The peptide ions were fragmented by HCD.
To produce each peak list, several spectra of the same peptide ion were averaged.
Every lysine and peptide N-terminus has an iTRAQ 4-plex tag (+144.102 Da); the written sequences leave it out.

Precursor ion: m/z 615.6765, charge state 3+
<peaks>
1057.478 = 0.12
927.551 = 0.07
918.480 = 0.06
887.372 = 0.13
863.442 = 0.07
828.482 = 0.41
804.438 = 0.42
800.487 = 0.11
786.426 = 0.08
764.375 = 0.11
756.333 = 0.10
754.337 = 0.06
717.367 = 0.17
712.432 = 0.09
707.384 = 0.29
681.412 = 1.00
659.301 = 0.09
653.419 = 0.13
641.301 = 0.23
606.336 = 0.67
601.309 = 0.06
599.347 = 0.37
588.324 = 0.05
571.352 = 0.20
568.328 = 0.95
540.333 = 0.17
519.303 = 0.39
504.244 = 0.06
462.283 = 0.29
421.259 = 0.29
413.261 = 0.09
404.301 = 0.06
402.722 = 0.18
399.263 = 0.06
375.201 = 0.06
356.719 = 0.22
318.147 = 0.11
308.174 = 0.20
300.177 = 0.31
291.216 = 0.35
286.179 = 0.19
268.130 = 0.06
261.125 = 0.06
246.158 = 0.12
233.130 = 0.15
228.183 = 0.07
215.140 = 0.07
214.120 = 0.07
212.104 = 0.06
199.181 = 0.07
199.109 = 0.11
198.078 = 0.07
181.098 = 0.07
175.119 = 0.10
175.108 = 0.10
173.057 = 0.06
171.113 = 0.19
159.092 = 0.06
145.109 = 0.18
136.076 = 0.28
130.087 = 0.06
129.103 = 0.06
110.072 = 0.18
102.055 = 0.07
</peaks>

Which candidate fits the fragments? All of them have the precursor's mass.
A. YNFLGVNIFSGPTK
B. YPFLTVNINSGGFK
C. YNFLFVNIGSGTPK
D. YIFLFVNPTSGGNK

The peptide is YIFLFVNPTSGGNK (D). How many b and y ions match? 3 for A, 2 for B, 3 for C and 14 for D.

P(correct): 0.99
Identified fragments: y1+ at 291.22, y3+ at 462.28, y4+ at 519.30, y5+ at 606.34, y6+ at 707.38, y7+ at 804.44, y7++ at 402.72, y8+ at 918.48, b1+ at 308.17, b2+ at 421.26, b3+ at 568.33, b4+ at 681.41, b5+ at 828.48, b6+ at 927.55, y5-H2O+ at 588.32, y7-H2O+ at 786.43, a3+ at 540.33, a4+ at 653.42, a5+ at 800.49, PT-CO internal at 171.11, PT-H2O internal at 181.10, PT internal at 199.11, NP internal at 212.10, VN internal at 214.12, imm. Y at 136.08, tag ion at 145.11